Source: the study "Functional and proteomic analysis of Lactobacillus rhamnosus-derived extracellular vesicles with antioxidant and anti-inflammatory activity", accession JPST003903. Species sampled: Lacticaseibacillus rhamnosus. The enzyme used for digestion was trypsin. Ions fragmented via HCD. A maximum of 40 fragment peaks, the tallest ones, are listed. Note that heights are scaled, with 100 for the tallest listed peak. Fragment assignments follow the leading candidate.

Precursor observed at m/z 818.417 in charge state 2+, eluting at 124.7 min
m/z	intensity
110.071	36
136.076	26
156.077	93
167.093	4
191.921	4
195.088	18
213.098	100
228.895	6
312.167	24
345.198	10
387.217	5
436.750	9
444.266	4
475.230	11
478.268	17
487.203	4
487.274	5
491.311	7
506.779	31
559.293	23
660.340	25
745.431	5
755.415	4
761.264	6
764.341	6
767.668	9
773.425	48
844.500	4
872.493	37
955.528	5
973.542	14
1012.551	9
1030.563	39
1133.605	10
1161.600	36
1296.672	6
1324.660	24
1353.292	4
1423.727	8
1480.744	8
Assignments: {"y1 +H": 156.077, "y2 +G": 213.098, "y3 +V": 312.167, "y4 +Y": 475.230, "y7 +TGM": 764.341, "b1 +(+229.16)-D": 345.198, "b2 +V": 444.266, "b3 +D": 559.293, "b4 +T": 660.340, "b5 +L": 773.425, "b6 +V": 872.493, "b7 +T": 973.542, "b8 +G": 1030.563, "b9 +M": 1161.600, "b10 +Y": 1324.660, "b11 +V": 1423.727, "b12 +G": 1480.744, "y2-H2O": 195.088, "b5-H2O": 755.415, "b7-H2O": 955.528, "b8-H2O": 1012.551, "a5": 745.431, "a6": 844.500, "a9": 1133.605, "a10": 1296.672, "imm H": 110.071, "imm Y": 136.076}
Candidate sequences: {"(+229.16)-DVDTLVTGMYVGH": 0.99}
Molecular formula: C69[13C]4H115N16[15N]O23S
Matched intensity: 85%
Cleavages seen: 12 of 12
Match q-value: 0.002
Precursor neutral mass: 1634.819 Da
Order not shown by the fragments: none